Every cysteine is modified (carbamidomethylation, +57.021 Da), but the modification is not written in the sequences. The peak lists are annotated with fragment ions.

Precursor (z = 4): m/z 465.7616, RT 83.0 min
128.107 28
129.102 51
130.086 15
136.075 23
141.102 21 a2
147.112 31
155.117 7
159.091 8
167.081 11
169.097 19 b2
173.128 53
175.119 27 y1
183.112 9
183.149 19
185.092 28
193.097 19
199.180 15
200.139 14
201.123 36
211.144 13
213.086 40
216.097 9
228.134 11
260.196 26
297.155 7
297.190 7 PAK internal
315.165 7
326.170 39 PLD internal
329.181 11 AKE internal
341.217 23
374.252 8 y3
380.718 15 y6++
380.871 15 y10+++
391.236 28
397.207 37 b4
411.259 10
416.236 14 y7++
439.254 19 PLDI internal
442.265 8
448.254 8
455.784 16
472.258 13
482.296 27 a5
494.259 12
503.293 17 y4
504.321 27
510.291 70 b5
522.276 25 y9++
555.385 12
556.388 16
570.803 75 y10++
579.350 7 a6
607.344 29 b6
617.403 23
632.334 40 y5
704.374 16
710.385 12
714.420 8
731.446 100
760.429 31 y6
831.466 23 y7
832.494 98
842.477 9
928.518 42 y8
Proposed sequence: APLDIPIPDPAKEEAKR - very strong
Modifications: none
Matched intensity: 40%
Backbone bonds with an ion: 13 of 16
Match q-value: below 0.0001
Species: Sparus aurata
Order not fixed by the main ion series: A1-P2, L3-D4, A15-K16

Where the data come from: This sample is of Sparus aurata origin. Conditions of this sample: material: skin mucus; treatment: hypoxia. The proteins had been digested by trypsin. Spectrometer: Q Exactive.